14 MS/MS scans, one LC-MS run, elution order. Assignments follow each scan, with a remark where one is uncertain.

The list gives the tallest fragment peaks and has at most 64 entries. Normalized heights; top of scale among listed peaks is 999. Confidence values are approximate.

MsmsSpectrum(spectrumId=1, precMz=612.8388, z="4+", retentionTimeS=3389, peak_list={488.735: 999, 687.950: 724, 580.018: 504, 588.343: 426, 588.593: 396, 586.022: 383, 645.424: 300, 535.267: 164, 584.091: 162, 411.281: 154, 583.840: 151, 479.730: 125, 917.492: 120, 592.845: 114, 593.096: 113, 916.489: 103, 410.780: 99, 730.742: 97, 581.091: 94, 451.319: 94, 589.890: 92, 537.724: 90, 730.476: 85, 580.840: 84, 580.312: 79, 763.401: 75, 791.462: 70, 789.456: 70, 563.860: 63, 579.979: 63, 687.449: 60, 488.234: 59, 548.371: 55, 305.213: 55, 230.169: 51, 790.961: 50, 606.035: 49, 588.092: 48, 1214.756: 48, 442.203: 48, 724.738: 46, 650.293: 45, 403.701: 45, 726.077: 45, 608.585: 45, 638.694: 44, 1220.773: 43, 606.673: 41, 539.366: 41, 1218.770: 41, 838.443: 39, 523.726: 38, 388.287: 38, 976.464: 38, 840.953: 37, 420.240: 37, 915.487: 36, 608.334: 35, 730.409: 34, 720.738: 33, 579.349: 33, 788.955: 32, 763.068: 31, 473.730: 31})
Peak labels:
305.21	tag ion
403.70	b4++
420.24	b1
451.32	y1
488.74	b6-H3PO4++
535.27	b2
537.72	b6++
539.37	y4++
548.37	y2
588.34	precursor-H3PO4++++
588.59	precursor-H3PO4++++ isotope
589.89	y5++
608.33	precursor-H2O++++
608.59	precursor-NH3++++
638.69	y11+++
645.42	y3
650.29	b3
687.95	y7++
730.48	int PVTK[TMTpro]
976.46	b6-H3PO4
Matches:
1) [TMTpro]-DDDRST[Phospho]PVTK[TMTpro]PPK[TMTpro] | leaning, 80%
2) [TMTpro]-DDDRS[Phospho]TPVTK[TMTpro]PPK[TMTpro] | doubtful, 15%
The fragments leave the site open.
Neutral mass: 2447.326 Da

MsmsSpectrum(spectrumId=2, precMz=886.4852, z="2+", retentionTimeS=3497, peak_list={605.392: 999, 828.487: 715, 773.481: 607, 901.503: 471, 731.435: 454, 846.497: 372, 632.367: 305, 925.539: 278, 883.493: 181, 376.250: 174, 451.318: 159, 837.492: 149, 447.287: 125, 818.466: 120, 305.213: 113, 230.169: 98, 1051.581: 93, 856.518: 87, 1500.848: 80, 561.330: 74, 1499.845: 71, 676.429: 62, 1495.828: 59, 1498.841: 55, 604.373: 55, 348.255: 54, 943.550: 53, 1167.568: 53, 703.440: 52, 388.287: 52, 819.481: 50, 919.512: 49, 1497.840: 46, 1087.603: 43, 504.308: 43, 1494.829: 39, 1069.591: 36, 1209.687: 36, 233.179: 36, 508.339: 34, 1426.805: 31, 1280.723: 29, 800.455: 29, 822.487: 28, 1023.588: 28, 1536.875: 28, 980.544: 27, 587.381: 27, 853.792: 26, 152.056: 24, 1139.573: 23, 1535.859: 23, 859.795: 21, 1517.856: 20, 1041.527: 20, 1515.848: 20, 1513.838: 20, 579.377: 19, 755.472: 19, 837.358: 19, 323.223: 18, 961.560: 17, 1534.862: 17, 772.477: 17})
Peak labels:
305.21	tag ion
348.26	a1
376.25	b1
447.29	b2
451.32	y1
504.31	b3
508.34	y2
561.33	b4
587.38	y3-H2O
604.37	a5
605.39	y3
632.37	b5
676.43	y4
703.44	a6
731.44	b6
773.48	y5
800.46	b7-H2O
818.47	b7
837.49	precursor-H3PO4++
856.52	y6-H3PO4
901.50	b8-H3PO4
943.55	y7-H3PO4
1041.53	y7
1069.59	b10-H3PO4
1139.57	a10
1167.57	b10
Matches:
1) [TMTpro]-AAGGAVST[Phospho]PAPGK[TMTpro] | confident, 99%
Precursor mass error: +1.8 ppm
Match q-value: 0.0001
Neutral mass: 1770.956 Da

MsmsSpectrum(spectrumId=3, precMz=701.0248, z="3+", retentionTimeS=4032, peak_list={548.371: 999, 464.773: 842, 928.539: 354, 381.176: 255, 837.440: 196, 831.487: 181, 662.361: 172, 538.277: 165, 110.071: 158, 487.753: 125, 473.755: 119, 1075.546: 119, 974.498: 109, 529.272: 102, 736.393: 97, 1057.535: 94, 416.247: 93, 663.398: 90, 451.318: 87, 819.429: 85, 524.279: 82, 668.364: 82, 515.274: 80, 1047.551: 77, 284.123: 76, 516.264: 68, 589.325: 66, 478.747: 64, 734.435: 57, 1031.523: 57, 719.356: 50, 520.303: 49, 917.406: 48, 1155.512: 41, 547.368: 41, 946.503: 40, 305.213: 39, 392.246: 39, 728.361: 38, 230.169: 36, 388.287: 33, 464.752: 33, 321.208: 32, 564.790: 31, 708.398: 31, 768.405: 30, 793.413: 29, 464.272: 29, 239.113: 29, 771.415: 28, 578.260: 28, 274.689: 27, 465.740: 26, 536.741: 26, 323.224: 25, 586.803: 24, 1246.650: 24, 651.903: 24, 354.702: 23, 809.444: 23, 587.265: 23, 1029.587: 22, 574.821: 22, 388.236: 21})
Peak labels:
110.07	Imm-H
239.11	int TH
274.69	y2++
284.12	int PAD
305.21	tag ion
381.18	int PPAD
392.25	b1
416.25	y5++
451.32	y1
464.77	y6++
487.75	b6-H3PO4++
520.30	b2
536.74	b6++
538.28	b7-H3PO4++
548.37	y2
574.82	y8-H2O++
578.26	b7-H2O++
586.80	b8-H3PO4++
587.27	b7++
589.33	b3-H3PO4
663.40	y3
668.36	precursor-H3PO4+++
728.36	b11-H3PO4++
734.44	y4
736.39	b4-H3PO4
831.49	y5
837.44	b5-H3PO4
917.41	b5-H2O
928.54	y6
974.50	b6-H3PO4
1029.59	y7
1075.55	b7-H3PO4
1155.51	b7-H2O
Matches:
1) [TMTpro]-SQS[Phospho]FTHTPPADPK[TMTpro] | fairly confident, 95%
Precursor mass error: -0.6 ppm
Neutral mass: 2100.053 Da

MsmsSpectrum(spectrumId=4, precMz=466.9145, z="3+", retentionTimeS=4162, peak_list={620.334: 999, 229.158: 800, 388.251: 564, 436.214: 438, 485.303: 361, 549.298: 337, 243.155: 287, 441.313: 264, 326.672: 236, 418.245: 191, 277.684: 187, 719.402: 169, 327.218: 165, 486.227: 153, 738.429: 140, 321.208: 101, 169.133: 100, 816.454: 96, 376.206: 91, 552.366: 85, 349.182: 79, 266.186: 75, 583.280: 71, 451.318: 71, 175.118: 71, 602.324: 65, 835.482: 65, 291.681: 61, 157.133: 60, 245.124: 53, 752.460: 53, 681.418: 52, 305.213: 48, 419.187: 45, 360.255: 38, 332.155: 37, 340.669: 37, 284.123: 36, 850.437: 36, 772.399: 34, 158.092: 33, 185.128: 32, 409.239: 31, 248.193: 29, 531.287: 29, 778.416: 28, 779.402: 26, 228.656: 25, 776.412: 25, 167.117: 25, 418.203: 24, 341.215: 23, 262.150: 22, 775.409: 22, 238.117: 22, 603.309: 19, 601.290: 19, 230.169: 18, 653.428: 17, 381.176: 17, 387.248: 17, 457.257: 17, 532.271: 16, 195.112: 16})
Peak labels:
157.13	int AL-CO
158.09	y1-NH3
167.12	int PP-CO
175.12	y1
185.13	int AL
195.11	int PP
245.12	y2-NH3
262.15	y2
305.21	tag ion
332.16	y3-NH3
349.18	y3
418.20	y4-H2O
419.19	y4-NH3
436.21	y4
457.26	y9++
485.30	b2-H3PO4
486.23	b1
531.29	y5-H2O
532.27	y5-NH3
549.30	y5
583.28	b2
602.32	y6-H2O
603.31	y6-NH3
620.33	y6
681.42	b4-H3PO4
719.40	y7
752.46	b5-H3PO4
779.40	b4
816.45	y8
850.44	b5
Matches:
1) [TMTpro]-T[Phospho]PPVALSSSR | confident, 99%
Precursor mass error: -1.7 ppm
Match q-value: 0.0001
Neutral mass: 1397.722 Da

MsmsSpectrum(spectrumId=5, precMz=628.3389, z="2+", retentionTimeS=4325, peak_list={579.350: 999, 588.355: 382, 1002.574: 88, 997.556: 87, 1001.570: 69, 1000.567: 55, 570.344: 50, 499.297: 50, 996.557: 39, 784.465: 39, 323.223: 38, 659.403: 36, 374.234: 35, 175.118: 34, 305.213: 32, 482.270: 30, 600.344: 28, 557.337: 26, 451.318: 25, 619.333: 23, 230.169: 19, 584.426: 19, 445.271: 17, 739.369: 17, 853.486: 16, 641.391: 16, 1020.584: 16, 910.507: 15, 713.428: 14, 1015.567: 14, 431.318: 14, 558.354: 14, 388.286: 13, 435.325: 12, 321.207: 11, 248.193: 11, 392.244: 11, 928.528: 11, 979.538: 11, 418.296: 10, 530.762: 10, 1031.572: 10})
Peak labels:
175.12	y1
305.21	tag ion
445.27	b2-H3PO4
482.27	y5-NH3
499.30	y5
558.35	b3-H3PO4
579.35	precursor-H3PO4++
600.34	y6
619.33	precursor-H2O++
659.40	b4-H3PO4
713.43	y7
739.37	b4-H2O
784.47	y8
Matches:
1) [TMTpro]-S[Phospho]AITPGGLR | fairly confident, 90%
Precursor mass error: -2.0 ppm
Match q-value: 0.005
Neutral mass: 1254.663 Da

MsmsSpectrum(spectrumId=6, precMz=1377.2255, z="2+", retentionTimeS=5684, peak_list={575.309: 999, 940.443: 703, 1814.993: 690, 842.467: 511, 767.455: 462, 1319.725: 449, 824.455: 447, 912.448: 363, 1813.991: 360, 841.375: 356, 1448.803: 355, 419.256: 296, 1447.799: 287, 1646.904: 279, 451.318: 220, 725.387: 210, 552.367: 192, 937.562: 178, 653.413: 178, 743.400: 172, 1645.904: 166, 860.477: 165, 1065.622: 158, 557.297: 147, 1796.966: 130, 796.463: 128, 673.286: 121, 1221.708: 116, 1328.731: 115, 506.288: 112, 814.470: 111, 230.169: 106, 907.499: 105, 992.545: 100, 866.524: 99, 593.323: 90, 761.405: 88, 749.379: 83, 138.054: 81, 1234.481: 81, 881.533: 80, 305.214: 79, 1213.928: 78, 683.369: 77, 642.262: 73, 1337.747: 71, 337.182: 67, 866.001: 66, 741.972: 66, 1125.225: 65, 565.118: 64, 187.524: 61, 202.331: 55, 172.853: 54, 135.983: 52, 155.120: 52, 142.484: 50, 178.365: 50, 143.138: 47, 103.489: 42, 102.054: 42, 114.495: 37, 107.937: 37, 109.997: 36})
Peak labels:
102.05	Imm-E
305.21	tag ion
419.26	b1
451.32	y1
506.29	b2
552.37	y2
575.31	b3-H3PO4
653.41	y3
673.29	b3
743.40	b5-H3PO4
767.46	y4
841.38	b5
842.47	b6-H3PO4
866.52	y5
907.50	y15++
912.45	a6
937.56	y6
940.44	b6
992.55	y17++
1065.62	y7
1221.71	y9
1447.80	y11
1448.80	y11 isotope
1645.90	y13
1646.90	y13 isotope
1796.97	y15-NH3
1813.99	y15
1814.99	y15 isotope
Matches:
1) [TMTpro]-NSS[Phospho]PAVPAPTPEGVQAVNTTK[TMTpro] | confident, 98%
Precursor mass error: +2.6 ppm
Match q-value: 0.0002
Neutral mass: 2752.436 Da

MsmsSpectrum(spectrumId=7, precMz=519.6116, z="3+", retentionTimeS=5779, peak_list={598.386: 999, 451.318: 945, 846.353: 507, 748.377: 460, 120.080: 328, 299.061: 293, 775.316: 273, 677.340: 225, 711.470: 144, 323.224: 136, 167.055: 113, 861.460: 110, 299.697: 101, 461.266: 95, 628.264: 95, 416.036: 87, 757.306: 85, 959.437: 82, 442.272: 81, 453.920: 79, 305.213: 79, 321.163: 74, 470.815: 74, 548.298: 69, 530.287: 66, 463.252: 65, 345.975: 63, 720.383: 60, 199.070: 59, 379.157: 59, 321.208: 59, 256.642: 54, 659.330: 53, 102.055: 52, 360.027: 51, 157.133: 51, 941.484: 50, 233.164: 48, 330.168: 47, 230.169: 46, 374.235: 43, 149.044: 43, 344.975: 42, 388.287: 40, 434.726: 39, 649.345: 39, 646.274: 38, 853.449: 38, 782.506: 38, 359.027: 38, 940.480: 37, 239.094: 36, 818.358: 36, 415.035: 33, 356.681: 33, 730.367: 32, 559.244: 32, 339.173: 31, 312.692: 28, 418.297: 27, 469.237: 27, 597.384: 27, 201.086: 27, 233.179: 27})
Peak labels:
102.06	Imm-E
120.08	Imm-F
201.09	int EA
299.70	y2++
305.21	tag ion
451.32	y1
461.27	b2-H3PO4
548.30	b3-H3PO4
559.24	b2
598.39	y2
628.26	b3-H2O
646.27	b3
677.34	b4-H3PO4
711.47	y3
748.38	b5-H3PO4
757.31	b4-H2O
775.32	b4
782.51	y4
818.36	a5
846.35	b5
861.46	b6-H3PO4
959.44	b6
Matches:
1) [TMTpro]-S[Phospho]SSEALFK[TMTpro] | leaning, 80%
2) [TMTpro]-SS[Phospho]SEALFK[TMTpro] | doubtful, 20%
The fragments leave the site open.
Neutral mass: 1555.813 Da

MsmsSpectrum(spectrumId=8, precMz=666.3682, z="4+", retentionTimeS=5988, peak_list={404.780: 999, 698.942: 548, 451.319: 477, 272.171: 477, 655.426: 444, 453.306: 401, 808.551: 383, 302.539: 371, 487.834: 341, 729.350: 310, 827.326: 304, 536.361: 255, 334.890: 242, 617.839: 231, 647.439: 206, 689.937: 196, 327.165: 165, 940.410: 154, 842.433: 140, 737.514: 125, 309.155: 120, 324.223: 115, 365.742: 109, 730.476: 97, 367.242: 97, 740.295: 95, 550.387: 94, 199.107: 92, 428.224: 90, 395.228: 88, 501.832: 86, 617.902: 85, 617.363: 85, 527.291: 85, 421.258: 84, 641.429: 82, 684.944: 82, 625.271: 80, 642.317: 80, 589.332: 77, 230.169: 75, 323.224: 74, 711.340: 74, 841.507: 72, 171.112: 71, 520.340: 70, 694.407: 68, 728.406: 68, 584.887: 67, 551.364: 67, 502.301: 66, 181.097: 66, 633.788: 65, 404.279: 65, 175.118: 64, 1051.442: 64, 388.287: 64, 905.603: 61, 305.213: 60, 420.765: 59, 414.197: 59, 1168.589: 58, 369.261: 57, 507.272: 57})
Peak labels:
171.11	int PT-CO
175.12	y1
181.10	int PT-H2O
199.11	int PT
272.17	y2
305.21	tag ion
309.16	int PTQ-H2O
327.17	int PTQ
369.26	b1++
395.23	int PPIS
404.78	b2++
414.20	int SPTQ
428.22	y4-H3PO4
453.31	b3++
501.83	b4++
502.30	int PPPPI
527.29	y5-H3PO4
589.33	int PPPPIS
625.27	y5
633.79	y11++
642.32	y6-H3PO4
655.43	b7++
689.94	b8-H2O++
698.94	b8++
729.35	y7-H3PO4
737.51	b1
740.30	y6
808.55	b2
827.33	y7
842.43	y8-H3PO4
905.60	b3
940.41	y8
1051.44	y9-NH3
1168.59	y11-H3PO4
Matches:
1) [TMTpro]-K[TMTpro]APPPPISPTQLSDVSS[Phospho]PR | fairly confident, 85%
2) [TMTpro]-K[TMTpro]APPPPISPTQLSDVS[Phospho]SPR | doubtful, 10%
The fragments leave the site open.
Precursor mass error: +1.8 ppm
Neutral mass: 2661.444 Da

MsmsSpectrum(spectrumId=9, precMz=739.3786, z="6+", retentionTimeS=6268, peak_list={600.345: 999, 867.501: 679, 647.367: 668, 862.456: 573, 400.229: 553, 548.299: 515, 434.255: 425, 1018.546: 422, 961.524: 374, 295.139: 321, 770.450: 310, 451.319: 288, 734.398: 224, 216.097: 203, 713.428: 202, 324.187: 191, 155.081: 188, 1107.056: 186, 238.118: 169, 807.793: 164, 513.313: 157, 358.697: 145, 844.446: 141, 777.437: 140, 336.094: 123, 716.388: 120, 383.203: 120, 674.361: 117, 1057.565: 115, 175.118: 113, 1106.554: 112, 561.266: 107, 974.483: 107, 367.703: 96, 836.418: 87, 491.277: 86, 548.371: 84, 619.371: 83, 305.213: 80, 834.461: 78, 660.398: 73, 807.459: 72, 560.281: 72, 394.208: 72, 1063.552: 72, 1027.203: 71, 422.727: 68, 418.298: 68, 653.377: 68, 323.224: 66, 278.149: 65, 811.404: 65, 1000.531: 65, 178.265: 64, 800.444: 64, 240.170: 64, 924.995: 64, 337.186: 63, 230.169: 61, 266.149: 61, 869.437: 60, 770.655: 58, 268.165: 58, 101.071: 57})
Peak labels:
101.07	Imm-Q
155.08	int GP
175.12	y1
216.10	int SQ
266.15	int PPA
268.17	int PGI
305.21	tag ion
336.09	int PGT[Phospho]
383.20	y3-NH3
400.23	y3
434.26	y8++
491.28	b2
513.31	y4
548.30	b3
600.35	y5
619.37	a4
647.37	b4
713.43	y6
716.39	b5-H2O
734.40	b5
770.45	y7
807.46	y20+++
807.79	y20+++ isotope
834.46	a6
844.45	b6-H2O
862.46	b6
867.50	y8
961.52	b7
1000.53	b8-H2O
1018.55	b8
Matches:
1) [TMTpro]-GEGVSQVGPGT[Phospho]PPAPES[Phospho]PRK[TMTpro]PISGVQGNDPGISLPQR | tentative, 45%
2) [TMTpro]-GEGVSQVGPGT[Phospho]PPAPESPRK[TMTpro]PIS[Phospho]GVQGNDPGISLPQR | doubtful, 20%
3) [TMTpro]-GEGVSQVGPGTPPAPES[Phospho]PRK[TMTpro]PIS[Phospho]GVQGNDPGISLPQR | doubtful, 15%
The fragments leave the site open.
Neutral mass: 4430.228 Da

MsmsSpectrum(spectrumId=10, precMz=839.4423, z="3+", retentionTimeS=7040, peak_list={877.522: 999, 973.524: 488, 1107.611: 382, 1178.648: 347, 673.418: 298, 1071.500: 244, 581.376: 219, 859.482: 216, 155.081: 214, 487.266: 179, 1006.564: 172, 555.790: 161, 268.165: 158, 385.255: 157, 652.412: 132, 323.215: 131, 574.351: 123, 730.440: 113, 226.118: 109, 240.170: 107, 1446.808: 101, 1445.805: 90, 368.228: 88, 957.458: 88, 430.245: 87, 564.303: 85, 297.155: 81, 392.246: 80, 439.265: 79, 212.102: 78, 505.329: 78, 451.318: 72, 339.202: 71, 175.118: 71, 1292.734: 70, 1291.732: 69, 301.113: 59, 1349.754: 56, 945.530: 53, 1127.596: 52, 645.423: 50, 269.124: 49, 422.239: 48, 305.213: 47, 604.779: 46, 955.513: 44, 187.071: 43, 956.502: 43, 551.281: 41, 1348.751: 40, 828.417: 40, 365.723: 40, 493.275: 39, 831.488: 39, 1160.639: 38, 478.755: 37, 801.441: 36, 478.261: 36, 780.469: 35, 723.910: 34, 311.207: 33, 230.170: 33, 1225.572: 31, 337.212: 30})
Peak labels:
155.08	int PG
175.12	y1
187.07	int GE
212.10	int NP
226.12	int PQ
268.17	int PGL
269.12	int NPG
297.16	int PQA
301.11	int GEN
305.21	tag ion
339.20	int PGLA
368.23	y3-NH3
385.26	y3
392.25	b1
439.27	y8++
493.28	int PQAPV
505.33	b2
574.35	b3-H3PO4
581.38	y5
652.41	y6
673.42	b4-H3PO4
730.44	b5-H3PO4
780.47	y7
828.42	b5
859.48	b6-H3PO4
877.52	y8
957.46	b6
973.52	b7-H3PO4
1006.56	y9
1071.50	b7
1107.61	y10
1127.60	b9-H3PO4
1160.64	y11-H2O
1178.65	y11
1225.57	b9
1291.73	y12
1292.73	y12 isotope
1348.75	y13
1349.75	y13 isotope
1445.81	y14
1446.81	y14 isotope
Matches:
1) [TMTpro]-SIS[Phospho]VGENPGLATEPQAPVPIR | confident, 99%
Precursor mass error: +1.7 ppm
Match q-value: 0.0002
Neutral mass: 2515.305 Da

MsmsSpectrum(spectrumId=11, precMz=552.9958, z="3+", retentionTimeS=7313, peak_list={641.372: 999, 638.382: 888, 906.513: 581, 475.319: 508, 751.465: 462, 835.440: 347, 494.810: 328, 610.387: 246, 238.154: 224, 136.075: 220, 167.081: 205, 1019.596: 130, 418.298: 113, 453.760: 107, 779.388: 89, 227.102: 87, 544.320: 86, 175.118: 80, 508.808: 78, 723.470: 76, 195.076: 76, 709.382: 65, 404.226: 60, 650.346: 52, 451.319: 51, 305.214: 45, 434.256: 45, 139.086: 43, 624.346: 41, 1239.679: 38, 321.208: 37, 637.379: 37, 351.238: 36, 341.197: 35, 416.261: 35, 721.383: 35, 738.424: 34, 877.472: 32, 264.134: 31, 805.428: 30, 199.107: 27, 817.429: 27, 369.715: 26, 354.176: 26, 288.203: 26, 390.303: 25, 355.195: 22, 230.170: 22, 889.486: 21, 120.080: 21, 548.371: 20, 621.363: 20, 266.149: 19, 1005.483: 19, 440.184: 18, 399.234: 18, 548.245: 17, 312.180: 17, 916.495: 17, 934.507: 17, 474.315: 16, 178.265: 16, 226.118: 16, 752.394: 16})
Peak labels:
136.08	Imm-Y
139.09	int S[Dehydrated]P-CO
167.08	int S[Dehydrated]P
175.12	y1
226.12	int PQ
264.13	int S[Dehydrated]PP
266.15	int VS[Dehydrated]P
288.20	y2
305.21	tag ion
354.18	int PQQ
369.72	y6++
390.30	a1
399.23	y3-NH3
404.23	y7++
416.26	y3
418.30	b1
453.76	y8++
475.32	b2
544.32	y4
610.39	a3
624.35	y5-NH3
638.38	b3
641.37	y5
723.47	a4
738.42	y6
751.47	b4
889.49	y8-NH3
906.51	y8
1019.60	y9
1239.68	y11
Matches:
1) [TMTpro]-LGYLVS[Dehydrated]PPQQIR | fairly confident, 90%
Precursor mass error: -1.7 ppm
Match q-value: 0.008
Neutral mass: 1655.966 Da

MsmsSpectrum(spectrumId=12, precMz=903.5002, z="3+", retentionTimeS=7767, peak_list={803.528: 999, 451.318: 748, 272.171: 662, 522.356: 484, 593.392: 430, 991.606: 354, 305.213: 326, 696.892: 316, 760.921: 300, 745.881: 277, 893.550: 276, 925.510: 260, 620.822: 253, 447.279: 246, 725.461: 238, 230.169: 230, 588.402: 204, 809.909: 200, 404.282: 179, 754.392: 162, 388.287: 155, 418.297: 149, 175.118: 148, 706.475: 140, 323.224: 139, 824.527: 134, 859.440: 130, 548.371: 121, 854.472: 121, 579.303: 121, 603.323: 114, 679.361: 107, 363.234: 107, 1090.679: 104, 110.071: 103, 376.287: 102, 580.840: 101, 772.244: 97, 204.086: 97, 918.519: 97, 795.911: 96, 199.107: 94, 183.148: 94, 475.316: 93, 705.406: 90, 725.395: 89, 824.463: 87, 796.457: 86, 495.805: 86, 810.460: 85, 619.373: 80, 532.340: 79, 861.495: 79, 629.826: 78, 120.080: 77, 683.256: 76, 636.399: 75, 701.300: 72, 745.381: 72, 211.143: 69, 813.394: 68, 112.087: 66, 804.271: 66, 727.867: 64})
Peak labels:
110.07	Imm-H
183.15	int PL-CO
199.11	int TP
211.14	int PL
305.21	tag ion
363.23	b4++
418.30	b1
447.28	b6-H3PO4++
451.32	y1
475.32	b2
495.81	b7-H3PO4++
522.36	y2
579.30	b8-H2O++
588.40	b3
593.39	y3
629.83	b9-H2O++
679.36	b10-H2O++
696.89	b11-H3PO4++
706.48	y4
725.46	b4
745.88	b11++
760.92	b12-H3PO4++
803.53	y5
809.91	b12++
810.46	b13-H3PO4++
824.53	b5
859.44	b13++
893.55	b6-H3PO4
991.61	y7
1090.68	y8
Matches:
1) [TMTpro]-LGLHVS[Phospho]PSTVDQVSTPLAAK[TMTpro] | confident, 99%
Precursor mass error: -0.7 ppm
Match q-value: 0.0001
Neutral mass: 2707.479 Da

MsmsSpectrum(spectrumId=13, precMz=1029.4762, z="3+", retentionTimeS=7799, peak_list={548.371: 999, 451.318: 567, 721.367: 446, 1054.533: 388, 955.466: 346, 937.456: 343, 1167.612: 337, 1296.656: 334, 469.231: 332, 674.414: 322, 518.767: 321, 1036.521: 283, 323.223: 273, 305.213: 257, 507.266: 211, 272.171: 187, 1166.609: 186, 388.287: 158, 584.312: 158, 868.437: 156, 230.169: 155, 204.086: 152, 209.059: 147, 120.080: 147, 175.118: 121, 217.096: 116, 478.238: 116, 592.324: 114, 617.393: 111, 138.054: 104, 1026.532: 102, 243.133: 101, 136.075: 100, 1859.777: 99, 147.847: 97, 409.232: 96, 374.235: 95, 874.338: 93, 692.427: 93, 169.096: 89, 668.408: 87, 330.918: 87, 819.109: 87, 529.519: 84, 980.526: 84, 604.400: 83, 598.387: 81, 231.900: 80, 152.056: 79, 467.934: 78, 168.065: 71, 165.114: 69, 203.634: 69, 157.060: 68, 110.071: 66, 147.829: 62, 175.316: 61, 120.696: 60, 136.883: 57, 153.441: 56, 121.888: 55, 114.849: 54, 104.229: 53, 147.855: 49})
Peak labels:
120.08	Imm-F
136.08	Imm-Y
243.13	int LE
305.21	tag ion
451.32	y1
548.37	y2
592.32	b3
617.39	y3-H3PO4
674.41	y4-H3PO4
721.37	b4
868.44	b5
937.46	b6-H2O
955.47	b6
1036.52	b7-H2O
1054.53	b7
1166.61	y9-H3PO4
1167.61	b8
1296.66	b9
Matches:
1) [TMTpro]-ESAEFSVLEYSEM[Oxidation]GSSFNGS[Phospho]PK[TMTpro] | leaning, 75%
2) [TMTpro]-ESAEFSVLEYSEM[Oxidation]GSS[Phospho]FNGSPK[TMTpro] | doubtful, 10%
3) [TMTpro]-ESAEFSVLEYSEM[Oxidation]GS[Phospho]SFNGSPK[TMTpro] | doubtful, 10%
The fragments leave the site open.
Neutral mass: 3085.407 Da

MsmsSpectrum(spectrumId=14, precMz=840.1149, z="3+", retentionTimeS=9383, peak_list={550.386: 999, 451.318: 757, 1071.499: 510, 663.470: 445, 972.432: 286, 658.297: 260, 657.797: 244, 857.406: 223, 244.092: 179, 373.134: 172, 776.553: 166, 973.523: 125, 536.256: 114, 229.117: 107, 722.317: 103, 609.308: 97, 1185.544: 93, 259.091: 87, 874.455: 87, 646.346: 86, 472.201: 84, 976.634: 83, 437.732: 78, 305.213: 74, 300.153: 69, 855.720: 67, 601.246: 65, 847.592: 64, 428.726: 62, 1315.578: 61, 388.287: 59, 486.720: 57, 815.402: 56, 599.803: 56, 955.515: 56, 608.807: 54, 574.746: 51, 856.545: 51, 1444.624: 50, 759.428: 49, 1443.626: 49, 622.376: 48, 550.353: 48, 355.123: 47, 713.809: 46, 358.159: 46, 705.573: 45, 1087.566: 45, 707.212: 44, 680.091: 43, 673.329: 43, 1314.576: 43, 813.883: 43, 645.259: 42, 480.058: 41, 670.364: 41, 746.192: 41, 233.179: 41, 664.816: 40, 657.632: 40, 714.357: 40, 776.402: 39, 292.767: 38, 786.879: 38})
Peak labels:
229.12	int LD
244.09	int NE
259.09	int EE
300.15	int VEA
305.21	tag ion
355.12	int NEE-H2O
358.16	int EEV
373.13	int NEE
451.32	y1
472.20	int VNEE
550.39	y2
646.35	b4-H3PO4
663.47	y3
759.43	b5-H3PO4
776.55	y4
847.59	y5
857.41	b5
874.46	b6-H3PO4
972.43	b6
973.52	b7-H3PO4
976.63	y6
1071.50	b7
1087.57	b8-H3PO4
1185.54	b8
1314.58	b9
1315.58	b9 isotope
1443.63	b10
1444.62	b10 isotope
Matches:
1) [TMTpro]-GSS[Phospho]QLDVNEEVEALIVK[TMTpro] | leaning, 65%
2) [TMTpro]-GS[Phospho]SQLDVNEEVEALIVK[TMTpro] | doubtful, 35%
The fragments leave the site open.
Neutral mass: 2517.323 Da

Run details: Recorded for this sample: fraction: 1. Enzyme: trypsin. The experiment used HCD for fragmentation.